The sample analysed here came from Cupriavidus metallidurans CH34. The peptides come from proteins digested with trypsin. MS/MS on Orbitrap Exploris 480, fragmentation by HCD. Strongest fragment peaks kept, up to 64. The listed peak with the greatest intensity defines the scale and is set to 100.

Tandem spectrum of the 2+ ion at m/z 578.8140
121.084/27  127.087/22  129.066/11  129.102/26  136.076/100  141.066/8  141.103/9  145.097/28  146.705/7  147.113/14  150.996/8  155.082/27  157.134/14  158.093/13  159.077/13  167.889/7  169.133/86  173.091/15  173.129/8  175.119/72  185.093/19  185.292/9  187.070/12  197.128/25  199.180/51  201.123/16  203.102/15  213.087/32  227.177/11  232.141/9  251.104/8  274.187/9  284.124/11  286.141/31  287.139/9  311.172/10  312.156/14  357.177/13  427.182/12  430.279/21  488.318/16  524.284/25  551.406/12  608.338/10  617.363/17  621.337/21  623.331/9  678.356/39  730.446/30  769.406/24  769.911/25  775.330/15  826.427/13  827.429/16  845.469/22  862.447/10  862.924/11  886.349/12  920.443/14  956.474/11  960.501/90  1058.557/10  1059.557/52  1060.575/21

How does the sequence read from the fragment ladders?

The precursor at m/z 578.8140, charge 2+, has a neutral mass of 1155.613 Da.

y series, C-terminal residue first, counted from water plus a proton (19.018):
y1 175.119: +156.101 = R
y2 274.187: +99.068 = V
y4 488.318: +214.131 = perhaps L/I + T (order unknown)
y5 617.363: +129.045 = E
y6 730.446: +113.083 = L/I
y7 845.469: +115.023 = D
y8 960.501: +115.032 = D
Intact peptide (MH+) less the final y ion: 196.12 = perhaps P + V (order unknown)

Reading the b ions from the N-terminus, with a proton (1.007) as the start:
b2 197.128: +196.121 = perhaps P + V (order unknown)
b3 312.156: +115.028 = D
b4 427.182: +115.026 = D

Sequence with mass gaps: [gap 196.121]DDLE[gap 214.131]VR. L stands for leucine or isoleucine, which have the same mass.

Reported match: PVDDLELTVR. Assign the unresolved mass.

PV accounts for the 196.121 gap (calc. 196.121).
LT accounts for the 214.131 gap (calc. 214.132).
The peptide's calculated mass is 1155.614 Da.

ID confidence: 0.99
Fragment matches: {"158.093": "y1-NH3+", "169.133": "a2+", "175.119": "y1+", "197.128": "b2+", "274.187": "y2+", "312.156": "b3+", "427.182": "b4+", "488.318": "y4+", "617.363": "y5+", "730.446": "y6+", "845.469": "y7+", "960.501": "y8+"}